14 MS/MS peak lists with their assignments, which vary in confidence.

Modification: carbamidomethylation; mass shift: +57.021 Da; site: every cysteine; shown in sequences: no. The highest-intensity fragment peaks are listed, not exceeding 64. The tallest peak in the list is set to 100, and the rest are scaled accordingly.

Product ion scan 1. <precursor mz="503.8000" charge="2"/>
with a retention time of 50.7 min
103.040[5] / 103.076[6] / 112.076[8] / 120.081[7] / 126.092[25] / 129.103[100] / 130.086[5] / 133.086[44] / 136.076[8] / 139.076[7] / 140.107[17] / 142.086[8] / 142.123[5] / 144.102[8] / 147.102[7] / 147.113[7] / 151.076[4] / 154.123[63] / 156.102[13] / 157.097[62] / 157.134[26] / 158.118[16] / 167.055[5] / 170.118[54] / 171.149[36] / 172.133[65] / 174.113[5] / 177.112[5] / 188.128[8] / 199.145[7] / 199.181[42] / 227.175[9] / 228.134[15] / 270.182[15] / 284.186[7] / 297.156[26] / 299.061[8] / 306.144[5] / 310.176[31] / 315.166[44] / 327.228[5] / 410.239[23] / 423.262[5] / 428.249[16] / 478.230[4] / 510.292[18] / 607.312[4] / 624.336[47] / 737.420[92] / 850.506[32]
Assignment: unknown

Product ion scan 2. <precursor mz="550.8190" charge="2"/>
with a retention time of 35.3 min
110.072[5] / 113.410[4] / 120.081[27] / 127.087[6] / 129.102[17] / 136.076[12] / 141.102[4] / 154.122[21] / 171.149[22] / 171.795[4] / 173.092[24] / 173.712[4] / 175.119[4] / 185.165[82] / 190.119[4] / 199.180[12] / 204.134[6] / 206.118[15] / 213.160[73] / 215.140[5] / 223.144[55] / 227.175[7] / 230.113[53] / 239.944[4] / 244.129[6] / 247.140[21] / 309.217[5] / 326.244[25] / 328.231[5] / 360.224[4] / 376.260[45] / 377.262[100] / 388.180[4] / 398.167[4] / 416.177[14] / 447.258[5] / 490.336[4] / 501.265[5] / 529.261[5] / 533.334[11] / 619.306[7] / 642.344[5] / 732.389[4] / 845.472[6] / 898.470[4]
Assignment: no confident match

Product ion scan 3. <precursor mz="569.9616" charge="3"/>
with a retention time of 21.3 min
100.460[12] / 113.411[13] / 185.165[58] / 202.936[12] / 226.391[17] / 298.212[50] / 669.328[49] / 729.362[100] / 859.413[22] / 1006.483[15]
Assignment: unassigned

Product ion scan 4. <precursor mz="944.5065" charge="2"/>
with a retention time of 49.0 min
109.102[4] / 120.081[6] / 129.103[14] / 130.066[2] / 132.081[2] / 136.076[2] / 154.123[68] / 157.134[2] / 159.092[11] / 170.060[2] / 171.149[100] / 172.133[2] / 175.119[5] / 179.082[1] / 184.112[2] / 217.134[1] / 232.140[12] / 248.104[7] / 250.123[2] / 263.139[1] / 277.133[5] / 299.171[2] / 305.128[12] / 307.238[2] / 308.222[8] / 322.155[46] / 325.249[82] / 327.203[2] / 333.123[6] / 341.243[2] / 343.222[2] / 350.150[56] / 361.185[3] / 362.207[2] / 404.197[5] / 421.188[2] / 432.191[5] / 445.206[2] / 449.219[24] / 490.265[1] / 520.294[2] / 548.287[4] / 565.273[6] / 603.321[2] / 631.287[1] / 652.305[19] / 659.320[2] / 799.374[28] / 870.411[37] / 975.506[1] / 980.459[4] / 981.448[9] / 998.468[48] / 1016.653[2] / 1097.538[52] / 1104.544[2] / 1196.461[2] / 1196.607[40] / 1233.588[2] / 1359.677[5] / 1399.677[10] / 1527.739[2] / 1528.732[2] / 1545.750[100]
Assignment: unknown

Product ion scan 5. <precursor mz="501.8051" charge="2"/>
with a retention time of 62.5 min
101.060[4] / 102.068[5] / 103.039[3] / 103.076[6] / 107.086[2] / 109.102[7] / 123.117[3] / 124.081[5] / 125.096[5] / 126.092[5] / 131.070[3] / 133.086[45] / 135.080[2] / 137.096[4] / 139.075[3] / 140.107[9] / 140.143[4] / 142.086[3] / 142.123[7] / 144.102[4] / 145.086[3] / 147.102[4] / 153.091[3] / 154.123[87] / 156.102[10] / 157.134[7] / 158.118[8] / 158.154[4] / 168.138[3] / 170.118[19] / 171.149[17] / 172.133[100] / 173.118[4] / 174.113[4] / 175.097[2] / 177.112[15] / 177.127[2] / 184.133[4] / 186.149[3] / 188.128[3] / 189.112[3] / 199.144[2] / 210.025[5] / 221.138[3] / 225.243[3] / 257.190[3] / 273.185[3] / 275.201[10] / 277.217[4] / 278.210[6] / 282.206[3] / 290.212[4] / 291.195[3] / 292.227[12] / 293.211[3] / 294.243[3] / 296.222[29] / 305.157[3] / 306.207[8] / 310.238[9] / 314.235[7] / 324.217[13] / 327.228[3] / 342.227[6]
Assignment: unknown

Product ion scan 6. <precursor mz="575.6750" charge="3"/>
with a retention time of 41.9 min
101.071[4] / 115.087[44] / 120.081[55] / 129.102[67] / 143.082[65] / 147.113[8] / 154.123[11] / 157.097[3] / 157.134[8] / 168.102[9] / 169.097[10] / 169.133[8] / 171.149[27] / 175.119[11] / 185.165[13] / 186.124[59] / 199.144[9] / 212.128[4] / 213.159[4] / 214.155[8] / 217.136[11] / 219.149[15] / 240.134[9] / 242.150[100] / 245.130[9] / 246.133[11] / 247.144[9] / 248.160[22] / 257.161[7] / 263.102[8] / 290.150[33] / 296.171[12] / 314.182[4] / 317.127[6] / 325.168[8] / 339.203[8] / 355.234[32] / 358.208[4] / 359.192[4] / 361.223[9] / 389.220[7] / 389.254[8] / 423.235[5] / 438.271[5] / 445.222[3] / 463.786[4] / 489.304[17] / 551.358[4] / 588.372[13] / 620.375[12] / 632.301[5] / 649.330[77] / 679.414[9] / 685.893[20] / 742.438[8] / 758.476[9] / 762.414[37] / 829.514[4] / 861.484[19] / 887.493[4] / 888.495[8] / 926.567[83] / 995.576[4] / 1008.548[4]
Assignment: unidentified

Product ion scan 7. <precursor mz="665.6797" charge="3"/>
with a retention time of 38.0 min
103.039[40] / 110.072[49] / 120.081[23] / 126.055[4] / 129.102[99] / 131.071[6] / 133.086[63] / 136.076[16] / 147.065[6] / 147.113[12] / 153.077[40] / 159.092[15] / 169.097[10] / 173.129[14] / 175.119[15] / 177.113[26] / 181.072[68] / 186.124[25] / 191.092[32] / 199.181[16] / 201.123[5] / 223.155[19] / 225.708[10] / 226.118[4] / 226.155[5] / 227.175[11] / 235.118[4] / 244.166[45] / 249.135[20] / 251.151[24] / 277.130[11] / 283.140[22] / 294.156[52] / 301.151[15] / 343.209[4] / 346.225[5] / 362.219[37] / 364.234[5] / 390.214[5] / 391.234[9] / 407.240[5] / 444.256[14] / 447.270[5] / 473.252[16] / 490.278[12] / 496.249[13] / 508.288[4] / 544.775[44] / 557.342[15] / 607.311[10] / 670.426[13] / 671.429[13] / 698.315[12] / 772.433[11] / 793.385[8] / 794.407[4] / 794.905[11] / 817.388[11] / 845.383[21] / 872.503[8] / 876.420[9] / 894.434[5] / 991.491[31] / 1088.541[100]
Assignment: no reliable match

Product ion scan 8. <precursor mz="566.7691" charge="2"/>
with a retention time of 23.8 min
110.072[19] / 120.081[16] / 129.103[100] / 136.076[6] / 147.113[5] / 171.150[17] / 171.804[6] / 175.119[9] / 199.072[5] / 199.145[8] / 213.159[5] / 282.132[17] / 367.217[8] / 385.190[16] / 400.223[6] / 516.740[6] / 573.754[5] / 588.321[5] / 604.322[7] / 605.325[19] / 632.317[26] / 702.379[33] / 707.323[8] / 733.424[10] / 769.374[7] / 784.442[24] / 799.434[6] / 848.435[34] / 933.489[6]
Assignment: unassigned

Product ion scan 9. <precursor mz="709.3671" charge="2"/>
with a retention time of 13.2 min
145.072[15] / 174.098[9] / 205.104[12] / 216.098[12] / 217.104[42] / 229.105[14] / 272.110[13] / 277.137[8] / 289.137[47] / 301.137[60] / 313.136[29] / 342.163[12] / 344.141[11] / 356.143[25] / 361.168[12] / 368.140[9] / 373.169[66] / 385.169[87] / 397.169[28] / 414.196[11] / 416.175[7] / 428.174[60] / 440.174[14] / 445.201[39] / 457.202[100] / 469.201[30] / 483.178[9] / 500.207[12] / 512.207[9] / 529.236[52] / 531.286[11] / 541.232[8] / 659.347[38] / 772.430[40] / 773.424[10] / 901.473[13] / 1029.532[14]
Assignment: no reliable match

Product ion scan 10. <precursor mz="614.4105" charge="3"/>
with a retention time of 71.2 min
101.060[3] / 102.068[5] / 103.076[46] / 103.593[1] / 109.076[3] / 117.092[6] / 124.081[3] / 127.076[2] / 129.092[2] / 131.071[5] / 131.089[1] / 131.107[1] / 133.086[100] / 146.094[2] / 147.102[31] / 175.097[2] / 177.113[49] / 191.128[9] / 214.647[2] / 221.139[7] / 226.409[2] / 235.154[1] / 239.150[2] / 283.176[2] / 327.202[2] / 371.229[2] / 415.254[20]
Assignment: no confident match

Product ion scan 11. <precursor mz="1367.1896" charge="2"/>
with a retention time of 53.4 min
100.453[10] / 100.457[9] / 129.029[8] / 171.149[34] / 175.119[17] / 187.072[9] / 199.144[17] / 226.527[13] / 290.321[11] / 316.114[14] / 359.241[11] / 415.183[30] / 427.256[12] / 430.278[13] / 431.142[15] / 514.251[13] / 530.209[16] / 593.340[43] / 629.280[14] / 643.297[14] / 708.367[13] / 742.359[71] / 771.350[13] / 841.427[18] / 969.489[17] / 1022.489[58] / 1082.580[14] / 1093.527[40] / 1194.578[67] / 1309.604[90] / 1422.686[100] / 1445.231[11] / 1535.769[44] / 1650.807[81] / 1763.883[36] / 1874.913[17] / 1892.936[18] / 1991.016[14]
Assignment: unassigned

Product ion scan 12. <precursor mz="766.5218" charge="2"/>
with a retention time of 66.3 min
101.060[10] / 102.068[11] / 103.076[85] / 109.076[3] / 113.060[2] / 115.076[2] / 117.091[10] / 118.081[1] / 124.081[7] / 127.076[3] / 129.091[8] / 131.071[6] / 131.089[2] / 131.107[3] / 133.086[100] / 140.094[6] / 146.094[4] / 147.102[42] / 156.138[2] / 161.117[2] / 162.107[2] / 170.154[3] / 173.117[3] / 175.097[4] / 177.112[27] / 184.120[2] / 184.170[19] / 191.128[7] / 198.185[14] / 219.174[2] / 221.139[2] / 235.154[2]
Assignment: none found

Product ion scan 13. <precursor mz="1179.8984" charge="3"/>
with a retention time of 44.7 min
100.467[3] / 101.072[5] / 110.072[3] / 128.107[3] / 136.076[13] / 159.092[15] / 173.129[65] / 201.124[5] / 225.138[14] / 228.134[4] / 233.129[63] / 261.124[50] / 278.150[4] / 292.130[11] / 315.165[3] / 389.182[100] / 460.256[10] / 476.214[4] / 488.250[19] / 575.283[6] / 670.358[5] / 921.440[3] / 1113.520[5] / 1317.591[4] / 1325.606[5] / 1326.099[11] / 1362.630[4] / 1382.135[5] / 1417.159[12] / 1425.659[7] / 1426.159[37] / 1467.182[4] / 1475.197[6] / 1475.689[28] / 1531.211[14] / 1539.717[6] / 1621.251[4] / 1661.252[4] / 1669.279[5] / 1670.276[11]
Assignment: no reliable match

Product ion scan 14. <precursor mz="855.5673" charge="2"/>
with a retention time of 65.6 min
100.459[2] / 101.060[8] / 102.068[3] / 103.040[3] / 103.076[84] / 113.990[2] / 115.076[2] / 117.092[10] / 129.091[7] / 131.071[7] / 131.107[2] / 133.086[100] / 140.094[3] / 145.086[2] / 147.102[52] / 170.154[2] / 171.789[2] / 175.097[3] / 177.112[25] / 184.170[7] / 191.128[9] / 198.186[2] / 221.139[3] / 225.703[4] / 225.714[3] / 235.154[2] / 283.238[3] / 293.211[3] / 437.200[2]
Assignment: unknown

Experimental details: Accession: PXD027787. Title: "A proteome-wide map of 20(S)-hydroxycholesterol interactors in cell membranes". Species: Mus musculus. Sample details: strain: NIH3T3; material: cell lysate; extract: biotinylated 20(S)-hydroxycholesterol probe pulldown. The proteins had been digested by trypsin. Fragmentation: HCD.